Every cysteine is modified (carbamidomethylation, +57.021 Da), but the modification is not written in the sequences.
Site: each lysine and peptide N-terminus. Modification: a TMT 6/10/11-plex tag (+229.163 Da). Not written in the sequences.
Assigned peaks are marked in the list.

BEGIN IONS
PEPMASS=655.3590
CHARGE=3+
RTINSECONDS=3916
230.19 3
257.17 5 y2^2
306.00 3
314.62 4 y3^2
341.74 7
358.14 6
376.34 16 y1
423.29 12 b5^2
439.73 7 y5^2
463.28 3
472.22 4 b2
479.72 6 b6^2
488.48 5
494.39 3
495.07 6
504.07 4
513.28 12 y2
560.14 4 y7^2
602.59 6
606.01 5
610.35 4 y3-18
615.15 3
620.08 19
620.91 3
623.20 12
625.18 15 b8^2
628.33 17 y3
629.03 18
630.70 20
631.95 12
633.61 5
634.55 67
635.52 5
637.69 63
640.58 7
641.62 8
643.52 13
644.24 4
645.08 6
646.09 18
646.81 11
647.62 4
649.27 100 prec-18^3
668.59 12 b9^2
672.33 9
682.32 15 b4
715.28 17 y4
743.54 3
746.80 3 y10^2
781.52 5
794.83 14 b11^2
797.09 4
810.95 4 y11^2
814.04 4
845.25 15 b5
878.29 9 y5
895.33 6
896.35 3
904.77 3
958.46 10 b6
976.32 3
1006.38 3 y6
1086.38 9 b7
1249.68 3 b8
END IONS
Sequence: NQPIYIQYSN[Deamidated]HK, probability 0.99
Mods: deamidation on N10; Monoisotopic mass: 1963.0569 Da; Mass error: -0.9 ppm; Cleavages seen: 10 of 11; Protein match: Polypyrimidine tract-binding protein 2 (Ptbp2, Q91Z31); Protein positions: 123-134; Organism: Mus musculus

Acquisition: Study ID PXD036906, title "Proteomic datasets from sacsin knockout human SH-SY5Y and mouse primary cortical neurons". The material is from Mus musculus. For digestion, trypsin was used. These are CID spectra. Fragment masses are of low resolution, good to about 0.5 m/z.